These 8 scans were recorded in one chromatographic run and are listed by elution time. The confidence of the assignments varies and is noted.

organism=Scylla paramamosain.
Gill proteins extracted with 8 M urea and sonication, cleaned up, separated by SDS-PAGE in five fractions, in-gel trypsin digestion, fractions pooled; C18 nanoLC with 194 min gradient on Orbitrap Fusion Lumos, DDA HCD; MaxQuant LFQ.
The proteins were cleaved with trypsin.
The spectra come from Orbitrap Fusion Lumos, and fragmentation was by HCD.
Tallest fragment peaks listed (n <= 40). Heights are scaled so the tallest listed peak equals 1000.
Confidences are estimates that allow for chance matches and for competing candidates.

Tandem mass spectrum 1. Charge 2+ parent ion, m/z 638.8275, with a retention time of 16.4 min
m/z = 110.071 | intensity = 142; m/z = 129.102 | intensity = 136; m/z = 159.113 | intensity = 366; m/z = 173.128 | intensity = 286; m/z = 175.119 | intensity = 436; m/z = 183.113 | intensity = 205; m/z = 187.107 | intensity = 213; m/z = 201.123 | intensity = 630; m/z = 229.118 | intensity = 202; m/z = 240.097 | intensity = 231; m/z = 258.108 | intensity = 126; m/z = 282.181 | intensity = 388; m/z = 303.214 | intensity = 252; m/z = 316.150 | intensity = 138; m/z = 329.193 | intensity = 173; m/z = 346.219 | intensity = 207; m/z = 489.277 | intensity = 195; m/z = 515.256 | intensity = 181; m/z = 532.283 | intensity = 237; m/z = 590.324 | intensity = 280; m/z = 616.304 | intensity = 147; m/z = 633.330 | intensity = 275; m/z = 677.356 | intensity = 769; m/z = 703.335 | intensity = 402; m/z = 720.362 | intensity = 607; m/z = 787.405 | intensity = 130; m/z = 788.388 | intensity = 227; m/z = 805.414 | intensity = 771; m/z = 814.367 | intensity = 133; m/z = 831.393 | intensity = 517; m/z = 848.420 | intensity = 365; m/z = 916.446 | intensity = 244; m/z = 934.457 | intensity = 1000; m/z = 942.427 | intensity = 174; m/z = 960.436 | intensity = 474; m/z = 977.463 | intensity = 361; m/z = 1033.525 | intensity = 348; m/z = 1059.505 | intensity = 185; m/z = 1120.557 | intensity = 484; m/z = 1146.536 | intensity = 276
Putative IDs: none found
Neutral mass: 1275.640 Da

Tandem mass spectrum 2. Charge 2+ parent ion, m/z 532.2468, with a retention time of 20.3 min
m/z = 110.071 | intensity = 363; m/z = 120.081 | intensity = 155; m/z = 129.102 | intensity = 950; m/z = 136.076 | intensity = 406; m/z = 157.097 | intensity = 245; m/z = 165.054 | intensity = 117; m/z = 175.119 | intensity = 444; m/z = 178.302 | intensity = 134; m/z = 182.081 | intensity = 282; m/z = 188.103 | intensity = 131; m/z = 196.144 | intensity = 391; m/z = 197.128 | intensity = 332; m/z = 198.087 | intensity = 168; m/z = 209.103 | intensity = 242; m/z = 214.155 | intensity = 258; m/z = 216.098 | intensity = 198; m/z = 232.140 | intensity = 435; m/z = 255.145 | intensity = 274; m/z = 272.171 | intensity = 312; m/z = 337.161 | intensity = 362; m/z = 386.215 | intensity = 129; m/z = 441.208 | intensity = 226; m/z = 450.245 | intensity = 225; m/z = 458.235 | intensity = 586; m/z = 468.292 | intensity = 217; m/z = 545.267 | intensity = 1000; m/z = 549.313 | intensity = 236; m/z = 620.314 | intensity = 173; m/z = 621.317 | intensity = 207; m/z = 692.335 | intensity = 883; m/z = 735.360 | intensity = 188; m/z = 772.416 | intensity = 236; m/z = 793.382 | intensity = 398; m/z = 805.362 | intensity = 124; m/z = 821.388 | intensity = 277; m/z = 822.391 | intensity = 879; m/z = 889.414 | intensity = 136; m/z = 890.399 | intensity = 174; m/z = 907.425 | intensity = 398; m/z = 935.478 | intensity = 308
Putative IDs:
#1 AHQLVM[Oxidation]EGY (prob. 0.85)
Modifications: oxidation on M6; Calculated monoisotopic mass: 1062.4804 Da; Precursor error: -1.3 ppm; Neutral mass: 1062.479 Da
Assignments: 182.08 = y1+; 209.10 = b2+; 337.16 = b3+; 450.25 = b4+; 549.31 = b5+; 110.07 = imm H; 136.08 = imm Y

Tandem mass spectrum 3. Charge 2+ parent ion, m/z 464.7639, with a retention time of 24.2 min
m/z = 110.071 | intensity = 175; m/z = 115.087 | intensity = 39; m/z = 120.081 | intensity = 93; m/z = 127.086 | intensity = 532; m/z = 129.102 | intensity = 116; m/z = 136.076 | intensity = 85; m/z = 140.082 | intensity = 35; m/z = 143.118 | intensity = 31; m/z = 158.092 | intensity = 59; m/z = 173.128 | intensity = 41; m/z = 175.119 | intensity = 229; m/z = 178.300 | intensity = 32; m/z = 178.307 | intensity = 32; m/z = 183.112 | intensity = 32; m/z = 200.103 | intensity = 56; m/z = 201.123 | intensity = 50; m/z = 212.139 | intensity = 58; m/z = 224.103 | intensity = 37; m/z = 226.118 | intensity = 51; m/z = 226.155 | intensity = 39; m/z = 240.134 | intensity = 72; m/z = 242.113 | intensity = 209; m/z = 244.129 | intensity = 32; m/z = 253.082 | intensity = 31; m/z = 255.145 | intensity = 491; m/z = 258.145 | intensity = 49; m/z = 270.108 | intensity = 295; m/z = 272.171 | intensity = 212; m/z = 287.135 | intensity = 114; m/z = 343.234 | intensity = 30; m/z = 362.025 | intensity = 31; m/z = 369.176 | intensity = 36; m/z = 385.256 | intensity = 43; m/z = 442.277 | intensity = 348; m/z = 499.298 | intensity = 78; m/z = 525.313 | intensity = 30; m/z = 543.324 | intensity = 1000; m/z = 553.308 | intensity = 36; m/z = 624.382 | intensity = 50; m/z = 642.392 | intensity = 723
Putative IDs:
#1 DK[Carbamyl]VTGLPR (prob. 0.70)
#2 [Carbamyl]-DKVTGLPR (prob. 0.15)
Localization is not certain.
Neutral mass: 927.513 Da
Assignments under the best match: 175.12 = y1+; 272.17 = y2+; 385.26 = y3+; 442.28 = y4+; 543.32 = y5+; 642.39 = y6+; 287.14 = b2+; 244.13 = b4++; 158.09 = y1-NH3+; 255.15 = y2-NH3+; 525.31 = y5-H2O+; 624.38 = y6-H2O+; 270.11 = b2-NH3+; 369.18 = b3-NH3+; 173.13 = int(VT-CO); 183.11 = int(VT-H2O); 201.12 = int(VT); 240.13 = int(VTG-H2O); 258.15 = int(VTG)

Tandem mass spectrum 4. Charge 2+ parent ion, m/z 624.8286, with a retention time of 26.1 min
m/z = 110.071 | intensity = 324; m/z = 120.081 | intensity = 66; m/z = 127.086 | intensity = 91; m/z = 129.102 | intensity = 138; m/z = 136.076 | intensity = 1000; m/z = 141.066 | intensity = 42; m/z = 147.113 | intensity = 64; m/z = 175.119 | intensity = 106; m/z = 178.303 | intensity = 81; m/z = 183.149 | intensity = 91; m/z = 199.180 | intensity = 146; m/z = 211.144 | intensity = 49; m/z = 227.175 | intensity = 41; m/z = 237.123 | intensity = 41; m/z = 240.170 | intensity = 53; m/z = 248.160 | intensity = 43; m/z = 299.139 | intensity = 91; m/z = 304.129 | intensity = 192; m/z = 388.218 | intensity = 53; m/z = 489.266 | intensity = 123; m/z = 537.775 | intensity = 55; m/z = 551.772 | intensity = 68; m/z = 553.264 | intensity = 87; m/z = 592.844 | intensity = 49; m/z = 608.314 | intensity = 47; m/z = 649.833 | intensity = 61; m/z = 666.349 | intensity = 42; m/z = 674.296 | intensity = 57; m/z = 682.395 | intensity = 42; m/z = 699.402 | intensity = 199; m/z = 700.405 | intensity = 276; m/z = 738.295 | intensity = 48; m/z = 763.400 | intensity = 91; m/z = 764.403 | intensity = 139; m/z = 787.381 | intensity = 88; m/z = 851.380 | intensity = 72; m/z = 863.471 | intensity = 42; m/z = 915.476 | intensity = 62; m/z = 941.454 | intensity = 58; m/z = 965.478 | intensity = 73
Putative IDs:
#1 IIK[Carbamyl]LEEDM[Oxidation]AK (prob. 0.40)
Neutral mass: 1247.643 Da
Assignments: 147.11 = y1+; 738.30 = y6+; 851.38 = y7+; 227.18 = b2+; 551.77 = b9++; 129.10 = y1-H2O+; 674.30 = y6-CH4SO+; 787.38 = y7-CH4SO+; 199.18 = a2+

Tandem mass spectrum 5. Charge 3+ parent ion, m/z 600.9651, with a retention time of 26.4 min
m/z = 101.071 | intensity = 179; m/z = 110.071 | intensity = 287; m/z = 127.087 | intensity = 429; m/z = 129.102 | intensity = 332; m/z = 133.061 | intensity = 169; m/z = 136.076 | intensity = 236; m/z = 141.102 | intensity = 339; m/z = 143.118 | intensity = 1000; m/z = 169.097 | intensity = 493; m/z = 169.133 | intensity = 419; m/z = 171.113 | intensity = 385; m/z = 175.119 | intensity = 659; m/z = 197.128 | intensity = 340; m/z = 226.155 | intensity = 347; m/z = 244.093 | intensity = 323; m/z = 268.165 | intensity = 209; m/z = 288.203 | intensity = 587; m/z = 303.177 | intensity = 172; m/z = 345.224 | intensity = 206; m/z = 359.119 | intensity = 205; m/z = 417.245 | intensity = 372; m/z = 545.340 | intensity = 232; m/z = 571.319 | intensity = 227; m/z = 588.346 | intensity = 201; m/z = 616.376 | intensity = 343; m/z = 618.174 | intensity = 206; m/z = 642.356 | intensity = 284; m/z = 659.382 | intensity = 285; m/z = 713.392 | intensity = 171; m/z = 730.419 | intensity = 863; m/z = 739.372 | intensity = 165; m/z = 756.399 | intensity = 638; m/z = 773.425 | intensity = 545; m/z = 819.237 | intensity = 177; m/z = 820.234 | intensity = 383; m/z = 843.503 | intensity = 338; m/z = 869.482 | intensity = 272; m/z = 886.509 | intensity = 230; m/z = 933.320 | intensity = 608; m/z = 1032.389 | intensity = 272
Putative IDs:
#1 AVDQDNSGQINAK[Carbamyl]ELR (prob. 0.90)
Modifications: carbamylation on K13; Calculated monoisotopic mass: 1799.8762 Da; Precursor error: -1.5 ppm; Species: Scylla paramamosain; Neutral mass: 1799.873 Da
Assignments: 175.12 = y1+; 288.20 = y2+; 417.25 = y3+; 588.35 = y4+; 659.38 = y5+; 773.43 = y6+; 886.51 = y7+; 171.11 = b2+; 571.32 = y4-NH3+; 642.36 = y5-NH3+; 756.40 = y6-NH3+; 869.48 = y7-NH3+; 143.12 = a2+; 244.09 = int(DQ); 359.12 = int(DQD); 101.07 = imm Q

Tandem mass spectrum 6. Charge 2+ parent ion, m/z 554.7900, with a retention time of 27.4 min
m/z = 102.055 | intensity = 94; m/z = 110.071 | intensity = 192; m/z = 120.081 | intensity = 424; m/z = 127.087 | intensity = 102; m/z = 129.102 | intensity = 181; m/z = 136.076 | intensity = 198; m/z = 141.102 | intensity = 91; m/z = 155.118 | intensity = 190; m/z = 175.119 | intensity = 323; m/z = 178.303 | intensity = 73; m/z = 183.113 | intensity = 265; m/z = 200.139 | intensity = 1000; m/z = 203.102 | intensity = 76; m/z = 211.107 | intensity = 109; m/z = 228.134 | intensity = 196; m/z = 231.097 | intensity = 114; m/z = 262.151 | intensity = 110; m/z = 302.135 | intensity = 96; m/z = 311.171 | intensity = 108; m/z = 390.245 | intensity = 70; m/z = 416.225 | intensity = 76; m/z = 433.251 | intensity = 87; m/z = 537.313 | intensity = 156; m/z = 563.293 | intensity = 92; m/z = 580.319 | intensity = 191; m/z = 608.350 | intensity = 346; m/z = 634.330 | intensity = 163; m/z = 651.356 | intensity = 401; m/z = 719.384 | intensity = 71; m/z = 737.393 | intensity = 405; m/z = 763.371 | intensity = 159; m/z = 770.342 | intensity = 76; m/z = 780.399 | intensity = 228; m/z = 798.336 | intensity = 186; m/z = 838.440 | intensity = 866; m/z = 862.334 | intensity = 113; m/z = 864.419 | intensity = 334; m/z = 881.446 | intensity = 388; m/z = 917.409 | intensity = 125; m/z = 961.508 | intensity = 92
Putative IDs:
#1 NLTEAFK[Carbamyl]SR (prob. 0.90)
Modifications: carbamylation on K7; Calculated monoisotopic mass: 1107.5673 Da; Precursor error: -1.6 ppm; Species: Scylla paramamosain; Neutral mass: 1107.565 Da
Assignments: 175.12 = y1+; 262.15 = y2+; 433.25 = y3+; 580.32 = y4+; 651.36 = y5+; 780.40 = y6+; 881.45 = y7+; 228.13 = b2+; 416.23 = y3-NH3+; 563.29 = y4-NH3+; 634.33 = y5-NH3+; 763.37 = y6-NH3+; 864.42 = y7-NH3+; 211.11 = b2-NH3+; 311.17 = b3-H2O+; 200.14 = a2+; 203.10 = int(TE-CO); 231.10 = int(TE); 302.14 = int(TEA); 102.06 = imm E; 120.08 = imm F

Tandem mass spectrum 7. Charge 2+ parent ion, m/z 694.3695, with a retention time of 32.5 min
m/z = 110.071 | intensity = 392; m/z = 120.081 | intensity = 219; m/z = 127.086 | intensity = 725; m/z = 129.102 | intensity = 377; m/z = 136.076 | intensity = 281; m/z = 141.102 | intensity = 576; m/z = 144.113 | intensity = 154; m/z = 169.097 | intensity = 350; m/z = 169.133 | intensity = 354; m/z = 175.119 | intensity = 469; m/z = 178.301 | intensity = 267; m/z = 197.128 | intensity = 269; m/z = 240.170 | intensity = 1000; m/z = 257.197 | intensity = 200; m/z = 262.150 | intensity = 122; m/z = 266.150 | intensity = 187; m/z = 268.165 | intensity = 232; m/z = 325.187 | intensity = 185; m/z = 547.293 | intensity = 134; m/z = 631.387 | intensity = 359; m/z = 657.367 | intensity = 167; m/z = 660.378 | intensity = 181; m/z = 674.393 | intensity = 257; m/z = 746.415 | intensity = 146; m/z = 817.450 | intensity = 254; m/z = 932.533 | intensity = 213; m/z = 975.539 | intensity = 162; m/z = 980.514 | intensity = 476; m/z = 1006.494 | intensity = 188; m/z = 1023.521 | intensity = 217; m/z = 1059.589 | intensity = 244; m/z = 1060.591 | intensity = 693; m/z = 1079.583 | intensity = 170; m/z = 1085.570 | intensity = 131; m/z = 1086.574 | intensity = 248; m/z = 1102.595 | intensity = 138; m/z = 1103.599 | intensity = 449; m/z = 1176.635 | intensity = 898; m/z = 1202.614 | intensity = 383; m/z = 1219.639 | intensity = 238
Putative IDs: unknown
Neutral mass: 1386.724 Da

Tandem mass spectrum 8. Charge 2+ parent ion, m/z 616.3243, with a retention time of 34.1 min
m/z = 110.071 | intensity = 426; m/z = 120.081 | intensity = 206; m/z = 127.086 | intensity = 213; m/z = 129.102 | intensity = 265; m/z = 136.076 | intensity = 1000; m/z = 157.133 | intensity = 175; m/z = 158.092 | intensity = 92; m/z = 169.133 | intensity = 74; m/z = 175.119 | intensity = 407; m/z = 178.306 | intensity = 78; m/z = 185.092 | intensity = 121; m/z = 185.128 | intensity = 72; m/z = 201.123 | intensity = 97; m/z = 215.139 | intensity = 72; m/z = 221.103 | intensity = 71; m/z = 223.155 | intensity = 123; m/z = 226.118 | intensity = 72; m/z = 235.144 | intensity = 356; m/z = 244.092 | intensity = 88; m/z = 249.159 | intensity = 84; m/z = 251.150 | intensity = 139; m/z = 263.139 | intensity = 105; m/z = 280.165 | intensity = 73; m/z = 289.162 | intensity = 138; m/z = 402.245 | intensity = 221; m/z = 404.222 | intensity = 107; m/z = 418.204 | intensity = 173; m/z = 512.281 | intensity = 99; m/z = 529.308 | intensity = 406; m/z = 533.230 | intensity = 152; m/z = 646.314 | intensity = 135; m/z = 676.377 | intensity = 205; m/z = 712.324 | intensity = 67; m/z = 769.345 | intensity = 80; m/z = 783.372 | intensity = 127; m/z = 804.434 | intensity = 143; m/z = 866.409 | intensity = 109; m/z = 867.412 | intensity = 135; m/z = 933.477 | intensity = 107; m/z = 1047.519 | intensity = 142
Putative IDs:
#1 ALNEQFPGSLR (prob. 0.99)
Modifications: none; Calculated monoisotopic mass: 1230.6357 Da; Precursor error: -1.3 ppm; Species: Scylla paramamosain; Neutral mass: 1230.634 Da
Assignments: 175.12 = y1+; 529.31 = y5+; 676.38 = y6+; 804.43 = y7+; 933.48 = y8+; 1047.52 = y9+; 185.13 = b2+; 158.09 = y1-NH3+; 512.28 = y5-NH3+; 783.37 = b7-NH3+; 157.13 = a2+; 120.08 = imm F